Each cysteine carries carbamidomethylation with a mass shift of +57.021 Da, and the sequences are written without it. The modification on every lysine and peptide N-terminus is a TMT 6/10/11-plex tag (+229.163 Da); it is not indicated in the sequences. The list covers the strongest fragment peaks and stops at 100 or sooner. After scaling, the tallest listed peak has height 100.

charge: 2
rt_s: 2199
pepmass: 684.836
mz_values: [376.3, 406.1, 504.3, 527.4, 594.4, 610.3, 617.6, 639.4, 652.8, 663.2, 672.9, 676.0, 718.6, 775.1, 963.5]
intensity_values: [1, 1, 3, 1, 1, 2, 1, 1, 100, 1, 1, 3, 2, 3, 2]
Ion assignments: {"y(3)": 406.1, "b(6)": 963.5, "p-18^2": 676.0}
Candidate: ALLM(+15.99)CEACR [fairly high]
Elemental formula: C52[13C]4H98N15[15N]O17S3
Calculated mass: 1367.6563 Da
Bonds covered: 1 of 8
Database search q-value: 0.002
Protein: Replication factor C subunit 3 (RFC3, P40938)
Residues: 226-234
Organism: Homo sapiens

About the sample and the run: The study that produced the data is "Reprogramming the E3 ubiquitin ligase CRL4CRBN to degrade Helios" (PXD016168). Species: Homo sapiens. Sample details: run type: fraction series; strain: Jurkat; material: cells; health: T-cell acute lymphoblastic leukemia cell line; time: 4 hours; tmt channels: vehicle (DMSO) x3, ALV1 1 µM, ALV2 1 µM; fraction: 2. The digestion used trypsin. Fragmentation was carried out by CID, with Orbitrap Fusion Lumos as the instrument. Fragments were measured at unit resolution, so match them within 0.5 m/z.